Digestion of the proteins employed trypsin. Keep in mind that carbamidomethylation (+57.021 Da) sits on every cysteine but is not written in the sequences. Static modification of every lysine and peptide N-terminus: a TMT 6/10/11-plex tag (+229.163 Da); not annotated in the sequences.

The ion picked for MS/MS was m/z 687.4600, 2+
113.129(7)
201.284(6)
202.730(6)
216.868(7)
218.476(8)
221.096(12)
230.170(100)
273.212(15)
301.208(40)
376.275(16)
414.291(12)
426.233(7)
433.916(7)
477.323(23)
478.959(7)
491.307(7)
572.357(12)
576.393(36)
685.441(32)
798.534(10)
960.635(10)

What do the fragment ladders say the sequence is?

At charge 2+, a precursor m/z of 687.4600 gives a neutral mass of 1372.905 Da.

y series, C-terminal residue first, counted from water plus a proton (19.018):
y1 376.275: +357.257 = K(+229.16)
y2 477.323: +101.048 = T
y3 576.393: +99.070 = V
y? 960.635: +384.242 = an unassigned stretch
Difference between MH+ and the last y ion: 413.28 = a gap consistent with A + L/I, after taking off the terminal +229.16

b ions, from the N-terminus, starting at a proton (1.007):
b1 301.208: +300.201 = A with the terminal +229.16
b2 414.291: +113.083 = L/I
b4 572.357: +158.066 = a gap consistent with A + S, or G + T
b5 685.441: +113.084 = L/I
b6 798.534: +113.093 = L/I
Taking water and the last b ion from MH+ leaves 557.37 = an unassigned stretch

Sequence with mass gaps: AL(158.066 Da)LLVTK. L is written for L/I.

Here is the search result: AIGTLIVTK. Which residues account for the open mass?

GT accounts for the 158.066 gap (calc. 158.069).
Calculated mass 1372.906 Da; observed 1372.905 Da.

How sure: secure
Ions assigned:
230.170	tag ion
301.208	b1
576.393	y3
685.441	b5
477.323	y2
376.275	y1
273.212	a1
414.291	b2
572.357	b4
798.534	b6
960.635	y7